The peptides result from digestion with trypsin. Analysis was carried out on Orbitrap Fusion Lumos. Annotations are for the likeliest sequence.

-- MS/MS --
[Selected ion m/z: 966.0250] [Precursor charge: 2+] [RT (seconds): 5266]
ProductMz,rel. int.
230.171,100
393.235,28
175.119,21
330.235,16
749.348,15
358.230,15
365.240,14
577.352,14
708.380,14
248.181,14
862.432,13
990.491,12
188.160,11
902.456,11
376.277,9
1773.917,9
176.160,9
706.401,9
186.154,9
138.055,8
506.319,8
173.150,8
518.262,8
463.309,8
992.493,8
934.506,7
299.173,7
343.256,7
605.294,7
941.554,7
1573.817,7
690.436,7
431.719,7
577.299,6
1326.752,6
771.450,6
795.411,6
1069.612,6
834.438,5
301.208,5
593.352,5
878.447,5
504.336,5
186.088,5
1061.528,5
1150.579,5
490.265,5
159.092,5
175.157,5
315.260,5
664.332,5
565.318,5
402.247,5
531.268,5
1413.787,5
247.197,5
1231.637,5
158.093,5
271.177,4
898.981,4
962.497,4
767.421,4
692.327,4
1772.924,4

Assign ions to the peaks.
y1-NH3 158.093, y1 175.119, int AGG 186.088, intact tag 230.171, y2-NH3 271.177, int GLQ 299.173, a1 330.235, b1 358.230, y4 402.247, a2 490.265, b2 518.262, a3 577.299, b3 605.294, a4 664.332, b4 692.327, b5 749.348, y8 771.450, a6 834.438, b6 862.432, y10 941.554, a7 962.497, b7 990.491, b8 1061.528, y11 1069.612, b10 1231.637, y14 1326.752, y15 1413.787, y16 1573.817

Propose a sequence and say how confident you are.
(tmt)-QC(cam)SSGLQAVANIAGGIR (0.99)
Likely co-fragmented peptide: (tmt)-YISDSM(ox)NWLNSK(tmt), 2+, precursor 966.50. Ions: y1 376.277, y2 463.309, b2 506.319, y3 577.352, b3 593.352, y4 690.436, b4 708.380, b5 795.411